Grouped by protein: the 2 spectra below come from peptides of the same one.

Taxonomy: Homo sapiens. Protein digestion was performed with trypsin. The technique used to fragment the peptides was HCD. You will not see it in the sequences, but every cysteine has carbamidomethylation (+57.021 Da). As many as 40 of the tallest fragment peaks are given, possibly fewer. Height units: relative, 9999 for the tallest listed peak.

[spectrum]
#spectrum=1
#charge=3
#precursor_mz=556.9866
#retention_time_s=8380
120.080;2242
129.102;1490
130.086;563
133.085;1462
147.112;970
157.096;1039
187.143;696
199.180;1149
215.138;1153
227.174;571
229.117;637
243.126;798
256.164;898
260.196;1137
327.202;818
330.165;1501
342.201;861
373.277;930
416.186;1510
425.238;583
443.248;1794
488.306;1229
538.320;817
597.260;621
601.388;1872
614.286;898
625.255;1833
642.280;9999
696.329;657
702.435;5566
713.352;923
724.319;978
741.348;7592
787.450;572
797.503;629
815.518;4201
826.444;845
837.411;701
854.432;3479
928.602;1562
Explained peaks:
b5: 642.28
b6: 741.35
y6: 702.44
y7: 815.52
b7: 854.43
y5: 601.39
b5-NH3: 625.26
LTLD internal: 443.25
y8: 928.60
b3: 416.19
TLD internal: 330.17
y1-H2O: 129.10
y4: 488.31
LT internal: 215.14
LL-CO internal: 199.18
y2: 260.20
b6-NH3: 724.32
y1: 147.11
y3: 373.28
a6: 713.35
a5: 614.29
EVL internal: 342.20
b7-NH3: 837.41
y3^2+: 187.14
EV internal: 229.12
y7-H2O: 797.50
LL internal: 227.17
y1-NH3: 130.09
Proposed peptide: (carb)-RESPEVLLTLDILK (confidence 0.99)

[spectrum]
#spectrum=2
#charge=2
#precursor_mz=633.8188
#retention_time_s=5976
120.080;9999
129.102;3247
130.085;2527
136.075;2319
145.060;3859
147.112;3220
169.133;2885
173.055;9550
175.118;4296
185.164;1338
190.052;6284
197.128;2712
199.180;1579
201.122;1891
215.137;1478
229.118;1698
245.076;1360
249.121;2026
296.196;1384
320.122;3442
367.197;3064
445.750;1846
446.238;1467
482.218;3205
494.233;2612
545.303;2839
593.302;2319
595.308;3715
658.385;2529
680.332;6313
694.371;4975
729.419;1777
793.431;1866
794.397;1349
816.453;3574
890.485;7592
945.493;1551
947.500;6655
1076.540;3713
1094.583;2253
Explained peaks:
imm. F: 120.08
b1: 173.06
y8: 890.49
y9: 947.50
y6: 694.37
a1: 145.06
y5: 595.31
b2: 320.12
y1-H2O: 129.10
y1: 147.11
y4: 482.22
y3: 367.20
PV-CO internal: 169.13
PV internal: 197.13
y1-NH3: 130.09
imm. Y: 136.08
y10: 1094.58
ID-CO internal: 201.12
y7: 793.43
y8^2+: 445.75
ID internal: 229.12
PVV internal: 296.20
Proposed peptide: (carb)-EFGPVVIDYGK (confidence 0.99)

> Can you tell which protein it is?
Cytoplasmic dynein 1 heavy chain 1 (DYNC1H1, Q14204).